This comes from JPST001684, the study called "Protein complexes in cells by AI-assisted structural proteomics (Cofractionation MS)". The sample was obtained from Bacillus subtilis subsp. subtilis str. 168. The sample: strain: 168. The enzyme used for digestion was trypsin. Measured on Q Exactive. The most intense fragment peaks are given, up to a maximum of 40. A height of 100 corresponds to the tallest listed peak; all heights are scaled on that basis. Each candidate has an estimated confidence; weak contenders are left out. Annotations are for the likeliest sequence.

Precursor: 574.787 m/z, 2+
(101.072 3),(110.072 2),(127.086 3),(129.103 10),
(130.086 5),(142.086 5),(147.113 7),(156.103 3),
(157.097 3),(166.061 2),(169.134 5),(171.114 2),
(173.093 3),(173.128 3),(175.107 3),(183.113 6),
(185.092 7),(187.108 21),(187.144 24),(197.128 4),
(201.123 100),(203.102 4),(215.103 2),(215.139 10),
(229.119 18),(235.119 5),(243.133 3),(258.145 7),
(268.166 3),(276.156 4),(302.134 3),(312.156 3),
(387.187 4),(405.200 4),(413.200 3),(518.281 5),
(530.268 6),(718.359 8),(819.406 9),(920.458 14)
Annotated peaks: 129.10 y1-H2O, 130.09 y1-NH3, 147.11 y1, 173.09 int TA, 175.11 int TT-CO, 185.09 int TT-H2O, 187.14 int LT-CO, 197.13 int LT-H2O, 201.12 a2, 203.10 int TT, 215.14 int LT, 229.12 b2, 243.13 int EI, 258.15 y2-H2O, 276.16 y2, 302.13 int TAE, 312.16 b3-H2O, 387.19 y3-H2O, 405.20 y3, 413.20 b4-H2O, 518.28 y4, 718.36 y6, 819.41 y7, 920.46 y8
Peptide: DLTTAEIEQ(+0.98)K
ID confidence: 99%
Alternatives: none found
Calculated monoisotopic mass: 1147.5608 Da | Share of listed intensity explained: 78% | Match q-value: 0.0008 | Source protein: Large ribosomal subunit protein uL29 (rpmC, P12873) | Residues: 8-17 | Organism: Bacillus subtilis | Observed mass: 1147.559 Da